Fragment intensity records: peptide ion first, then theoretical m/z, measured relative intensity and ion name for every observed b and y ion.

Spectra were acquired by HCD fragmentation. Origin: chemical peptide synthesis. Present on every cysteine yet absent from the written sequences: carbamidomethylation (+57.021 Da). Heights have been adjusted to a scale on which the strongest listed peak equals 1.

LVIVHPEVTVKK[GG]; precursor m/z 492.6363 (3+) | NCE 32
[213.160,0.31] b2
[261.156,0.22] y1
[326.244,0.03] b3
[389.251,0.27] y2
[457.769,0.15] y7²⁺
[488.319,0.07] y3
[526.298,0.55] y8²⁺
[562.371,0.01] b5
[575.833,0.07] y9²⁺
[589.367,0.11] y4
[632.375,0.52] y10²⁺
[681.909,0.32] y11²⁺
[688.435,0.10] y5
[817.478,0.08] y6
[914.531,1.00] y7
[1051.589,0.07] y8
[1150.658,0.01] y9

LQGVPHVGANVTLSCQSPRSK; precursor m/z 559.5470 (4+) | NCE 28
[147.113,0.05] y1
[242.150,0.25] b2
[299.171,0.02] b3
[316.679,0.05] b6²⁺
[431.714,0.04] y7²⁺
[475.230,0.10] y8²⁺
[487.299,0.08] y4
[531.772,0.08] y9²⁺
[535.279,0.02] y15³⁺
[536.799,0.01] b11²⁺
[574.331,0.10] y5
[580.965,0.07] y16³⁺
[582.296,0.11] y10²⁺
[587.322,0.01] b12²⁺
[613.316,1.00] y17³⁺
[631.830,0.02] y11²⁺
[632.352,0.04] b6
[646.339,0.04] y18³⁺
[665.346,0.60] y19³⁺
[688.851,0.05] y12²⁺
[697.025,0.02] b20³⁺
[708.032,0.13] y20³⁺
[724.370,0.05] y13²⁺
[752.880,0.28] y14²⁺
[802.415,0.20] y15²⁺
[862.420,0.07] y7
[870.944,0.06] y16²⁺
[919.471,0.13] y17²⁺
[949.452,0.16] y8
[1062.536,0.04] y9
[1163.584,0.03] y10

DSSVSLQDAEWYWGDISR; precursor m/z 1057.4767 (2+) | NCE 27
[175.119,0.12] y1
[203.066,0.06] b2
[262.151,0.31] y2
[290.098,0.22] b3
[375.235,0.31] y3
[389.167,0.17] b4
[476.199,0.22] b5
[490.262,0.12] y4
[547.283,0.97] y5
[589.283,0.11] b6
[717.341,0.11] b7
[733.363,1.00] y6
[763.339,0.02] y12²⁺
[832.368,0.09] b8
[863.397,0.03] y14²⁺
[896.426,0.90] y7
[903.405,0.09] b9
[1032.448,0.09] b10
[1082.505,0.86] y8
[1211.548,0.51] y9
[1218.527,0.08] b11
[1282.585,0.45] y10
[1381.591,0.08] b12
[1397.612,0.73] y11
[1525.671,0.61] y12
[1567.670,0.03] b13
[1638.755,0.22] y13
[1725.787,0.42] y14

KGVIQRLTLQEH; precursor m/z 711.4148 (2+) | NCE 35
[156.077,1.00] y1
[186.124,0.03] b2
[285.119,0.17] y2
[285.192,0.06] b3
[398.276,0.04] b4
[413.178,0.05] y3
[448.787,0.03] b8²⁺
[505.329,0.04] b9²⁺
[526.262,0.04] y4
[569.359,0.08] b10²⁺
[618.857,0.02] y10²⁺
[627.310,0.03] y5
[633.880,0.06] b11²⁺
[647.367,0.04] y11²⁺
[682.436,0.06] b6
[795.520,0.02] b7
[1009.652,0.12] b9
[1024.553,0.06] y8
[1137.710,0.18] b10
[1236.706,0.01] y10
[1266.753,0.21] b11
[1293.727,0.06] y11

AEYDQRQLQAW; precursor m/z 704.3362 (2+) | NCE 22
[201.087,0.22] b2
[205.097,0.44] y1
[276.134,0.91] y2
[364.150,0.05] b3
[404.193,0.22] y3
[446.201,0.03] b7²⁺
[479.177,0.06] b4
[502.743,0.10] b8²⁺
[517.277,0.05] y4
[566.773,0.64] b9²⁺
[602.291,1.00] b10²⁺
[604.296,0.24] y9²⁺
[607.236,0.04] b5
[645.336,0.04] y5
[668.818,0.03] y10²⁺
[763.337,0.09] b6
[801.437,0.08] y6
[891.396,0.12] b7
[929.495,0.08] y7
[1004.480,0.44] b8
[1044.522,0.12] y8
[1132.538,0.73] b9
[1203.575,0.34] b10
[1207.585,0.11] y9